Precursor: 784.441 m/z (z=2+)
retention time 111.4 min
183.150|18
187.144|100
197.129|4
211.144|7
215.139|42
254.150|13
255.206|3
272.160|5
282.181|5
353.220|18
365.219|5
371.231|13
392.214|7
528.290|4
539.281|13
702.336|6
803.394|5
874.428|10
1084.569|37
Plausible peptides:
  TIVGLPLATYFSGTK | confident
Formula: C74H118N16O21
Calculated monoisotopic mass: 1566.8657 Da
Matched intensity: 90%
Neutral mass: 1566.867 Da
Peak labels: 392.214 = y4; 539.281 = y5 +F; 702.336 = y6 +Y; 803.394 = y7 +T; 874.428 = y8 +A; 1084.569 = y10 +PL; 215.139 = b2 +TI; 371.231 = b4 +VG; 197.129 = b2-H2O; 353.220 = b4-H2O; 187.144 = a2; 183.150 = int LP-CO; 211.144 = int LP; 282.181 = int PLA

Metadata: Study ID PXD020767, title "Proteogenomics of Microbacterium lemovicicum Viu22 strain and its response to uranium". Sample: Microbacterium sp. LEw-1055. The sample: strain: Viu22. Proteins were digested with trypsin. Instrument = Q Exactive HF.